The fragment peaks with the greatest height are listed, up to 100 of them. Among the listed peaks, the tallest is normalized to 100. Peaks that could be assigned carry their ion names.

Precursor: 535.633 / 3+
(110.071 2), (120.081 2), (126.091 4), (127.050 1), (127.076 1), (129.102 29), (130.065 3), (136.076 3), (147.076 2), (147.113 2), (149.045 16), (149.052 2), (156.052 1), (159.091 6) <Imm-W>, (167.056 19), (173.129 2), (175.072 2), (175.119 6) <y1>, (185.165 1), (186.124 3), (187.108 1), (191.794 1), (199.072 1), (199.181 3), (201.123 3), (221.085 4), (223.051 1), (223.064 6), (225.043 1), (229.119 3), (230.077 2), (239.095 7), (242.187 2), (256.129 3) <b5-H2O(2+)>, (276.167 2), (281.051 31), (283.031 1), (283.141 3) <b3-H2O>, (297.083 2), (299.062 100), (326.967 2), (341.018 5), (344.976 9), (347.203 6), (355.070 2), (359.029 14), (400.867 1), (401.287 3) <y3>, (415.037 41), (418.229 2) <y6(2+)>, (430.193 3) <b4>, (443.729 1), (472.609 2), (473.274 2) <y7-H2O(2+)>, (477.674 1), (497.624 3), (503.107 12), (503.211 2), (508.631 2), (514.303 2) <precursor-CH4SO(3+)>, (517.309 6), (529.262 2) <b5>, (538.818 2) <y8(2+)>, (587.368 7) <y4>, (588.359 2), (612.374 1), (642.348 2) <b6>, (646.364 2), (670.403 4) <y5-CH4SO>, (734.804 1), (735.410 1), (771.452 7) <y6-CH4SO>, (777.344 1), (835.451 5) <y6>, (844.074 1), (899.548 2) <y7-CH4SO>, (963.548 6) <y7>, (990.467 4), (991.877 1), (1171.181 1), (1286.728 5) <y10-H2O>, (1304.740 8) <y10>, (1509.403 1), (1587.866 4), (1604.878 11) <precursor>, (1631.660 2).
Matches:
1. N[Deamidated]GKEVLKTM[Oxidation]WLLR (90%)
Formula: C72H121N19O20S
Calculated monoisotopic mass: 1603.8756 Da
From protein: Avidin (AVD, P02701)
Location: 112-124
Species: Gallus gallus
Order not fixed by the main ion series: N1-K3, T8-M9

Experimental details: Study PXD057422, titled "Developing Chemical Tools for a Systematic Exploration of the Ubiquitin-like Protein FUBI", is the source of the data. Organism of origin: Homo sapiens. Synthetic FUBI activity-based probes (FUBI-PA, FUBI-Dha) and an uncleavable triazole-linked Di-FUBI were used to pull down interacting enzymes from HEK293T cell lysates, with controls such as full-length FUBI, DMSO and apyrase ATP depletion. The sample: strain: HEK293T; material: cell lysate pulldown; extract: neutravidin affinity pulldown. enzyme=trypsin. MS instrument: Orbitrap Exploris 480. Multiply charged fragments may be listed at their singly charged m/z, since the data were charge-deconvoluted.